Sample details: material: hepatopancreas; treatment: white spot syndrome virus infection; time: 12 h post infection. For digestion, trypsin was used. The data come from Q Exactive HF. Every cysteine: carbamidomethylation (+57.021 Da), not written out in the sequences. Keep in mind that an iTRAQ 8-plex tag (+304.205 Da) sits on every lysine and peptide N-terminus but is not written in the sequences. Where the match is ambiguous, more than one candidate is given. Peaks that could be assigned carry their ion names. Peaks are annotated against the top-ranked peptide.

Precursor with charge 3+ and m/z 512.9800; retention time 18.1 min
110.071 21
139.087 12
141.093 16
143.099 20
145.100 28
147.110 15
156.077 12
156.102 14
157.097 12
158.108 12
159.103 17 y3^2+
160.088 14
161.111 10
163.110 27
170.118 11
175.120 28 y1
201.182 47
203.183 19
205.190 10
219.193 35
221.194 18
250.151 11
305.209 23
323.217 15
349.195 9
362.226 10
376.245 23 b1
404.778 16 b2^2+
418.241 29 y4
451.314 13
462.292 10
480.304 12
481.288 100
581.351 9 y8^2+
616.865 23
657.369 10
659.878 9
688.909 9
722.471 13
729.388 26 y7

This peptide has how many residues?
Length: 9 residues.

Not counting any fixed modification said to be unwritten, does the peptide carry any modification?
None to report.

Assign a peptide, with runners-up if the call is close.
AKPVDTAAR - 98%

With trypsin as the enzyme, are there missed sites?
There are none.

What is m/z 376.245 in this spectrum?
m/z 376.245, ion b1, the first residue (A), charge 1+.

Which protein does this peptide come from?
RRM domain-containing protein (C7M84_015989, A0A423SPB5), residues 507 to 515.

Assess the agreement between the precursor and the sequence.
Compared with the calculated m/z (512.9821), the error amounts to -4.1 ppm.